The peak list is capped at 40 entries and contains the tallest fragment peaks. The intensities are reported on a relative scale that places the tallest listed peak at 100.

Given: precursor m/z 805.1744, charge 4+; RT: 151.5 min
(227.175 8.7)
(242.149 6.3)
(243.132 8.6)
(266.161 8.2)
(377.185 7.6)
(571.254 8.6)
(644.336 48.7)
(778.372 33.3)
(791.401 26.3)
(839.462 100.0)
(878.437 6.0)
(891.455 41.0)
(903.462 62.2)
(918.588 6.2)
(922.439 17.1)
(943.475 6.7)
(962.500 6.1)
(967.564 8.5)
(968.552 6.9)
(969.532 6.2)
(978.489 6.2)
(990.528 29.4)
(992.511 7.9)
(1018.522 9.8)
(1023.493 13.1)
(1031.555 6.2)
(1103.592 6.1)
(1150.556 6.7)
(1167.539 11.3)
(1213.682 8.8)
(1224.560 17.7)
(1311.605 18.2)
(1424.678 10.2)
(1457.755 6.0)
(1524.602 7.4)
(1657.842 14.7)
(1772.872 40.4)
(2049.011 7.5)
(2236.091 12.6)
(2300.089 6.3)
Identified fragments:
903.46,y7
1031.56,y8 +K
2300.09,y20
1150.56,y20 2+
266.16,b2 +HK
918.59,b8
1457.76,b13
1657.84,b15 +AE
1772.87,b16 +D
943.48,b17 2+ +L
839.46,y7-CH4SO
2236.09,y20-CH4SO
878.44,b16-NH3 2+
978.49,b18-NH3 2+
Peptide call: HKELIALLHDGETAEDLSTLKPEELLM(ox)R
P(correct): 90%
Modifications: oxidation on M27; Theoretical neutral mass: 3216.6700 Da; Matched intensity: 43%; Bond coverage: 8 of 27; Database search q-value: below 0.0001

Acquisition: Taxon: Schistosoma mansoni. Recorded for this sample: material: male posterior third (back end); time: adult, 45 days after mouse infection; sex: male. Proteins were subjected to digestion with trypsin.